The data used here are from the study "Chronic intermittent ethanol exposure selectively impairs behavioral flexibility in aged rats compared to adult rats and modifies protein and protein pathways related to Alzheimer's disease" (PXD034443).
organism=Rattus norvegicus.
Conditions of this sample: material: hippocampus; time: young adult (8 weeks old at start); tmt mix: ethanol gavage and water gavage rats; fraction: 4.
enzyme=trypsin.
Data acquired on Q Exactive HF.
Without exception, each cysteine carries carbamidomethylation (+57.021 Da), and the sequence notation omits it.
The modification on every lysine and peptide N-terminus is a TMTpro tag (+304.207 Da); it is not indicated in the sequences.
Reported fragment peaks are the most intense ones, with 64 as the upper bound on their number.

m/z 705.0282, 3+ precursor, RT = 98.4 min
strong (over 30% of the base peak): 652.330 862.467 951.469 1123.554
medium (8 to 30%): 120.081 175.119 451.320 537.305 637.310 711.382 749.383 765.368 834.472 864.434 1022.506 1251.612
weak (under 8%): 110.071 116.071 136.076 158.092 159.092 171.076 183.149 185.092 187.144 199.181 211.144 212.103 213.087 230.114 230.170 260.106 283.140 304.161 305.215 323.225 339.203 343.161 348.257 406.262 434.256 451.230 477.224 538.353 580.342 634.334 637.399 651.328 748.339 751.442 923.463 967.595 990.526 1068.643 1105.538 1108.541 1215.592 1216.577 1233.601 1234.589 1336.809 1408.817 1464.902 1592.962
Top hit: TMDPLQTASVQWFER
Posterior probability: 99%
Runners-up: -
Molecular formula: C88[13C]7H146N22[15N]2O28S | Mass error: -0.3 ppm | Share of listed intensity explained: 75% | Backbone bonds with an ion: 14 of 14 | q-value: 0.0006 | Organism: Rattus norvegicus | Neutral mass: 2112.063 Da | Cleavage: one end was not made by the enzyme | Stretches of unproven order: none
Ion assignments:
120.081	imm. F
158.092	y1-NH3
159.092	imm. W
175.119	y1
183.149	internal-PL-CO
185.092	internal-DP-CO
211.144	internal-PL
212.103	internal-QT-H2O
213.087	internal-DP
230.114	internal-QT
304.161	y2
305.215	whole tag
339.203	internal-PLQ
406.262	b1
451.230	y3
537.305	b2
637.310	y4
652.330	b3
748.339	y5-NH3
749.383	b4
765.368	y5
834.472	a5
862.467	b5
864.434	y6
951.469	y7
990.526	b6
1022.506	y8
1105.538	y9-H2O
1123.554	y9
1233.601	y10-H2O
1234.589	y10-NH3
1251.612	y10